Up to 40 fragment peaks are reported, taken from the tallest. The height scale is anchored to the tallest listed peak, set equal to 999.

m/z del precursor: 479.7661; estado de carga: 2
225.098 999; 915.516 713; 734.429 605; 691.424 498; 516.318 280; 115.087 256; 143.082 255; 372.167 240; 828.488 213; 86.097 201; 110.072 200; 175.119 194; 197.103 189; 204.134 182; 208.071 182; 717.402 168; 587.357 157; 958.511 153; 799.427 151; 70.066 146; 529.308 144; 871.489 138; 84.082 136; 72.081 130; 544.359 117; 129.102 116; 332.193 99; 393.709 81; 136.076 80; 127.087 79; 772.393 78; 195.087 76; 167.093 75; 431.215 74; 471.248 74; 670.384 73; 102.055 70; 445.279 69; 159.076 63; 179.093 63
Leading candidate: SHFAK(carb)VAR
Probability correct: 0.85
Close rivals: none in contention
PTMs: carbamylation on K5
Formula: C42H67N15O11
Precursor error: +3.3 ppm
Share of listed intensity explained: 40%
Backbone bonds with an ion: 4 of 7
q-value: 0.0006
Residues whose order the peaks leave open: A4-A7
Ions assigned:
72.081 immonium V
110.072 immonium H
175.119 y1
197.103 a2
225.098 b2
372.167 b3
471.248 prec-NH3^2
587.357 y5
717.402 y6-NH3
734.429 y6
871.489 y7

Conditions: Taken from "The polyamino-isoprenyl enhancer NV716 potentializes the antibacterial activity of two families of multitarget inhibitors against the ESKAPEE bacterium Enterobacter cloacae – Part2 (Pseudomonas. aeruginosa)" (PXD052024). Source species: Pseudomonas aeruginosa BWHPSA046. Recorded for this sample: strain: PAO1; material: total cell lysate; extract: streptavidin enrichment of desthiobiotin-clicked proteins. The proteins had been digested by trypsin. The mass spectrometer was Q Exactive Plus. These are deconvoluted peaks, so an ion of higher charge, the precursor included, can appear at its 1+ m/z.